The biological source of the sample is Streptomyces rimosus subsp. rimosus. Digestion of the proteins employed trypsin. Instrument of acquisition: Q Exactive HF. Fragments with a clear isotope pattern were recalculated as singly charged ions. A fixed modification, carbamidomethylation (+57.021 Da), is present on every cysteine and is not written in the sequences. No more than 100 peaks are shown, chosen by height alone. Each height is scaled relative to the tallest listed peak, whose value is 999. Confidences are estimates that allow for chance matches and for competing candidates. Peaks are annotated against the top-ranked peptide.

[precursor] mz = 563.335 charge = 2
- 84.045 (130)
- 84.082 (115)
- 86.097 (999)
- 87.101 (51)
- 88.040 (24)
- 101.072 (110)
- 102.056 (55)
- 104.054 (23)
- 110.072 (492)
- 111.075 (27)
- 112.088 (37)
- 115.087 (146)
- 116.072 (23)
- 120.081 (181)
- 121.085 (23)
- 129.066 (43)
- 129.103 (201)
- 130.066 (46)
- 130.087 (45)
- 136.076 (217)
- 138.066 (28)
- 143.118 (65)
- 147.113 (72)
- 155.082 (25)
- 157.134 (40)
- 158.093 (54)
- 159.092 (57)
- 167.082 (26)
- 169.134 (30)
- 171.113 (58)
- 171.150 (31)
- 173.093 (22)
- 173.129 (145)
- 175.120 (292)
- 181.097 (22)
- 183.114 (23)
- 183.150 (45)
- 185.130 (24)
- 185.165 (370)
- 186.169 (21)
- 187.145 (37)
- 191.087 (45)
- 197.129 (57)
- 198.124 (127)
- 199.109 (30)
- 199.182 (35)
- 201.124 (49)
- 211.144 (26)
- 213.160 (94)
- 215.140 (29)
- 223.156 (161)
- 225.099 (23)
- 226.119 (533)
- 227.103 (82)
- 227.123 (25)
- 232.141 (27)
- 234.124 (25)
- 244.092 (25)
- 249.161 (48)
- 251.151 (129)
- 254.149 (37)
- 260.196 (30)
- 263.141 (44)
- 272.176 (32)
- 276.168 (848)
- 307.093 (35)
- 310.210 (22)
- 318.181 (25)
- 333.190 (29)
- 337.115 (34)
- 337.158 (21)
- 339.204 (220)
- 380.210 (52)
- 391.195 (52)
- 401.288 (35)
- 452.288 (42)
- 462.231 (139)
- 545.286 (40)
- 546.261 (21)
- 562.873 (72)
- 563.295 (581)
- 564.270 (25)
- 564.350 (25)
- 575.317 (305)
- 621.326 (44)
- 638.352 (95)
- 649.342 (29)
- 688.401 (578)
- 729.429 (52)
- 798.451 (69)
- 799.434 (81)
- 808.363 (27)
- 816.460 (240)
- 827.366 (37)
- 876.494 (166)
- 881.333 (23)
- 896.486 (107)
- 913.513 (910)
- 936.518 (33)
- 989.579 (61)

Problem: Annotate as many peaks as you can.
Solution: 175.120 [y1]; 276.168 [y2]; 391.195 [y3]; 462.231 [y4]; 575.317 [y5]; 688.401 [y6]; 816.460 [y7]; 913.513 [y8]; 213.160 [b2]; 310.210 [b3]; 158.093 [y1-NH3]; 798.451 [y7-H2O]; 799.434 [y7-NH3]; 896.486 [y8-NH3]; 185.165 [a2]; 157.134 [int. LA-CO]; 183.150 [int. LP-CO]; 185.130 [int. LA]; 198.124 [int. PQ-CO]; 211.144 [int. LP]; 226.119 [int. PQ]; 339.204 [int. LPQ]; 452.288 [int. LPQL]; 638.352 [int. PQLLAD]; 84.045 [immonium Q-NH3]; 86.097 [immonium L/I]; 88.040 [immonium D]; 101.072 [immonium Q]; 112.088 [immonium R-NH3]; 87.101 [immonium L/I M+1]; 186.169 [a2 M+1]; 227.123 [int. PQ M+1]

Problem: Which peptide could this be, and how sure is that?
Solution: VLPQLLADTR [99%]

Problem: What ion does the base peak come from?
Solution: Ion: immonium L/I. m/z: 86.097. Corresponds to the immonium ion of leucine or isoleucine.

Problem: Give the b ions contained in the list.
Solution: b2 and b3.